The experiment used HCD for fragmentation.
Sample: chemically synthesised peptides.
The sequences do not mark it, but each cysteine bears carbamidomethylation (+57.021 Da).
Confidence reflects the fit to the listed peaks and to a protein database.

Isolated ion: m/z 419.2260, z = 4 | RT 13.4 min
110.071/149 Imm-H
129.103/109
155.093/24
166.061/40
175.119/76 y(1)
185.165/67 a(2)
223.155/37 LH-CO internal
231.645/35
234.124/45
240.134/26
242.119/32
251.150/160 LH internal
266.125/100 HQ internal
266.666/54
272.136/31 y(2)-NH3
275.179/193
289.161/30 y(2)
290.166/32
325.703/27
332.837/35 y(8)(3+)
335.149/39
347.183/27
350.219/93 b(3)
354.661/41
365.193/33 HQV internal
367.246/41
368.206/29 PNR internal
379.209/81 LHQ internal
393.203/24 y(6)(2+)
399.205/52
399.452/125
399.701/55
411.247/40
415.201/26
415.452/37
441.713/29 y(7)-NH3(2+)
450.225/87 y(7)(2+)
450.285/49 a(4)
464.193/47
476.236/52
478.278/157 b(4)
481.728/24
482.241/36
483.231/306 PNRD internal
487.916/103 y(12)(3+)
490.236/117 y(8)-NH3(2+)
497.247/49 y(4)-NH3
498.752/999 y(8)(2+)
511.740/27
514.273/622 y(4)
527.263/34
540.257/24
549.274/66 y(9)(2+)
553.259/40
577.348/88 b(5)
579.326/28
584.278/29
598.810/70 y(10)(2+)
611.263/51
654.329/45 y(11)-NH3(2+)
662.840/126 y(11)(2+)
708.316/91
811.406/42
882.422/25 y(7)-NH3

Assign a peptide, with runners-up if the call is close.
#1 VLHQVTPNRDPQNR	0.99

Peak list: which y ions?
y1, y2, y4, y6, y7, y8, y9, y10, y11 and y12.